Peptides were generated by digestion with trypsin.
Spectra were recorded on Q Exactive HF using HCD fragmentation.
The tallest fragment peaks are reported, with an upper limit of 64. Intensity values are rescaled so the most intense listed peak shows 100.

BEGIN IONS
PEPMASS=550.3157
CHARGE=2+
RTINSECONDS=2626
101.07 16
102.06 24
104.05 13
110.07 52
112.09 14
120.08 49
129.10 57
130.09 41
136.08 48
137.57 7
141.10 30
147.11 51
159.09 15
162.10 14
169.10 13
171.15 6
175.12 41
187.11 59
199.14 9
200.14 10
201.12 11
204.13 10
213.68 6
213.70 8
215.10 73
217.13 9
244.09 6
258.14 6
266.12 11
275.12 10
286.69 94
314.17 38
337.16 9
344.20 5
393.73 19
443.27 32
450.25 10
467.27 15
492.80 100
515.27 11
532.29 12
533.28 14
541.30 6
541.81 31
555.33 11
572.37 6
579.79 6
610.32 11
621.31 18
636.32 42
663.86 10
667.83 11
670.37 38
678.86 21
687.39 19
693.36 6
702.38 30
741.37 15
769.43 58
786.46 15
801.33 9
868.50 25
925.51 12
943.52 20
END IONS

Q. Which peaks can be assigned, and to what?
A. imm. Q at 101.07, imm. R-NH3 at 112.09, internal VV-CO at 171.15, y1 at 175.12, a2 at 187.11, internal VV at 199.14, b2 at 215.10, y4++ at 286.69, b3 at 314.17, y5++ at 344.20, y6++ at 393.73, y7++ at 443.27, y8++ at 492.80, prec-H2O++ at 541.30, prec-NH3++ at 541.81, y4-NH3 at 555.33, y4 at 572.37, y5-NH3 at 670.37, y5 at 687.39, y6-NH3 at 769.43, y6 at 786.46, y7-NH3 at 868.50, b8 at 925.51

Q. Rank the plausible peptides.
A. DVVVDIQRR (almost certain)

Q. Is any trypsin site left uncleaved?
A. n = 1; after R8.

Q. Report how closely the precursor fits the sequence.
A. Theory gives m/z 550.3146; the error is then +2.1 ppm.